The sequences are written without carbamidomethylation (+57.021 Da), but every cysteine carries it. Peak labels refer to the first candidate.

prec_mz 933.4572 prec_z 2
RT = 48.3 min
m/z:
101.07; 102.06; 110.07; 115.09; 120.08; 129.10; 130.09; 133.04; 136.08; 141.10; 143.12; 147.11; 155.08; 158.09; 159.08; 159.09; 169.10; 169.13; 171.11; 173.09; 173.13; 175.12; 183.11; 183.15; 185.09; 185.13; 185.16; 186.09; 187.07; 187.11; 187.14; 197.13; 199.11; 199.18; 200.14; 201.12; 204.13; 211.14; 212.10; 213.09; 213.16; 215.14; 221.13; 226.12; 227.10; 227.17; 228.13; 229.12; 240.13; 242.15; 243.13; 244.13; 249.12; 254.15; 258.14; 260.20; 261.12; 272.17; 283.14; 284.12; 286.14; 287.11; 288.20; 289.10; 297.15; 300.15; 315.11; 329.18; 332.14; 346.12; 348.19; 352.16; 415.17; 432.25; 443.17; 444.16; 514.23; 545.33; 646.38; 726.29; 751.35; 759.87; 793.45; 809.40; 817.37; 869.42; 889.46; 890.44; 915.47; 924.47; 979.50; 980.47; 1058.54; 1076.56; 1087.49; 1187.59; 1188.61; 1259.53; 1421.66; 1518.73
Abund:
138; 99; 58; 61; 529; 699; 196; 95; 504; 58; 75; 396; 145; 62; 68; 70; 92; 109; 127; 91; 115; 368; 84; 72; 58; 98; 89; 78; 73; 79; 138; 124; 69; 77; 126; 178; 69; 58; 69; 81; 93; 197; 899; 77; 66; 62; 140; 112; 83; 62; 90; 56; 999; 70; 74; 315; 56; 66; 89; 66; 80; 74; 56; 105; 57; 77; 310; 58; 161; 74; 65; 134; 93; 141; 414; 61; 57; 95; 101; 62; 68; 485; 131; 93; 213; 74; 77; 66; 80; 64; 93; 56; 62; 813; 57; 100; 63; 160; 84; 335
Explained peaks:
| m/z | ion |
|---|---|
| 147.11 | y1 +K |
| 260.20 | y2 +I |
| 432.25 | y4 +GN(+0.98) |
| 545.33 | y5 +L |
| 646.38 | y6 +T |
| 793.45 | y7 +F |
| 979.50 | y9 +GE |
| 1076.56 | y10 +P |
| 1421.66 | y13 +GCQ |
| 1518.73 | y14 +P |
| 759.87 | y14^2+ |
| 809.40 | y15^2+ +V |
| 249.12 | b2 +TF |
| 348.19 | b3 +V |
| 129.10 | y1-H2O |
| 130.09 | y1-NH3 |
| 1058.54 | y10-H2O |
| 1187.59 | y11-NH3 |
| 751.35 | y14-NH3^2+ |
| 221.13 | a2 |
| 143.12 | internal-LG-CO |
| 155.08 | internal-PG |
| 159.08 | internal-GE-CO |
| 169.13 | internal-VP-CO |
| 171.11 | internal-LG |
| 187.07 | internal-GE |
| 187.14 | internal-TL-CO |
| 197.13 | internal-VP |
| 201.12 | internal-N(+0.98)I-CO |
| 215.14 | internal-TL |
| 226.12 | internal-QP |
| 229.12 | internal-N(+0.98)I |
| 254.15 | internal-VPG |
| 283.14 | internal-QPG |
| 284.12 | internal-PGE |
| 286.14 | internal-LGN(+0.98) |
| 289.10 | internal-CQ |
| 315.11 | internal-PGC |
| 346.12 | internal-GCQ |
| 443.17 | internal-PGCQ |
| 101.07 | immonium Q |
| 102.06 | immonium E |
| 120.08 | immonium F |
| 133.04 | immonium C(cam) |
Leading candidate: TFVPGCQPGEFTLGN(+0.98)IK - 0.98
Error: -1.7 ppm | Intensity explained: 65% | Protein match: Neutrophil gelatinase-associated lipocalin (LCN2, P80188) | Location: 102-118 | Protein's organism: Homo sapiens

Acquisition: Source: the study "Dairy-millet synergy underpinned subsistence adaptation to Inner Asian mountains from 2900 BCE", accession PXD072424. Biological source: Homo sapiens. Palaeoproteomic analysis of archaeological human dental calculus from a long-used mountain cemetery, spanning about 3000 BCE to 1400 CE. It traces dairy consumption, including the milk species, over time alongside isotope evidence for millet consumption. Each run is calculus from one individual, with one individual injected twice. Sample details: material: dental calculus; extract: EDTA demineralization, FASP tryptic digest. The digesting enzyme was trypsin. Mass spectrometer used: Q Exactive HF.